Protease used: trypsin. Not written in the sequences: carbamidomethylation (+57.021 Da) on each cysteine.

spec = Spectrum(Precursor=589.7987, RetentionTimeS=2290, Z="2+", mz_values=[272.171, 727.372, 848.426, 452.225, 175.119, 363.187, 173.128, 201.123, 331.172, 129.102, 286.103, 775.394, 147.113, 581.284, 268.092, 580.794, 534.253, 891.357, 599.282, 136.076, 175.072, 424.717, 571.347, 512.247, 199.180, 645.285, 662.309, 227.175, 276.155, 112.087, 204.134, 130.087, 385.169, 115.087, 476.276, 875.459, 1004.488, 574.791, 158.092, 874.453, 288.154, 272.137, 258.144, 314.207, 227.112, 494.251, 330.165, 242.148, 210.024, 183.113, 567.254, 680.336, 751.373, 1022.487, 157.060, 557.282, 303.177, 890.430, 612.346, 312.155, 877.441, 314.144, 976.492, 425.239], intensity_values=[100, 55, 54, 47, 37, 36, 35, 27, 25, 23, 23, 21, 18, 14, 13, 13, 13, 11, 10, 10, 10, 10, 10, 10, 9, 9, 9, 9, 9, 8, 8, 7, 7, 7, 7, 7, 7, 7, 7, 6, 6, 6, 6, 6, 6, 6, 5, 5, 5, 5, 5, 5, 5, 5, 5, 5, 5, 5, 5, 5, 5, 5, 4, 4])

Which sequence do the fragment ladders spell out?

Precursor: m/z 589.7987; charge: 2+; neutral mass: 1177.583 Da.

We read the y series from the C-terminus, starting from water plus a proton (19.018):
y1 175.119: +156.101 = R
y3 452.225: +277.106 = a gap (could be N + Y, in either order)
y4 567.254: +115.029 = D
y5 680.336: +113.082 = L/I
y6 751.373: +71.037 = A
y7 848.426: +97.053 = P
What is left from the last y ion to MH+: 330.16 = an unresolved gap

For the b series, read from the N-terminus and start from a proton (1.007):
b2 175.072: +174.065 = a mass that would fit S + S
b3 331.172: +156.100 = R
b ion 612.346: +281.174 = an unresolved gap
b ion 727.372: +115.026 = D
b ion 890.430: +163.058 = Y
b ion 1004.488: +114.058 = N
From the last b ion up to MH+ less water: 156.09 = R

The steps fix <174.065>RPALDYNR, where a mass stands for residues that they leave open. I and L are not distinguished.

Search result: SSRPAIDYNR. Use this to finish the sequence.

174.065: SS, 174.064 by calculation
The whole peptide comes to 1177.584 Da, against 1177.583 measured.

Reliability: 99%
Interpreted peaks:
m/z 175.119: y1
m/z 452.225: y3
m/z 567.254: y4
m/z 680.336: y5
m/z 751.373: y6
m/z 848.426: y7
m/z 424.717: y7 2+
m/z 175.072: b2
m/z 331.172: b3
m/z 612.346: b6
m/z 727.372: b7
m/z 890.430: b8
m/z 1004.488: b9
m/z 158.092: y1-NH3
m/z 272.137: y2-NH3
m/z 494.251: y8-NH3 2+
m/z 157.060: b2-H2O
m/z 314.144: b3-NH3
m/z 303.177: a3
m/z 580.794: p-H2O 2+
m/z 581.284: p-NH3 2+
m/z 112.087: R-NH3 immonium
m/z 136.076: Y immonium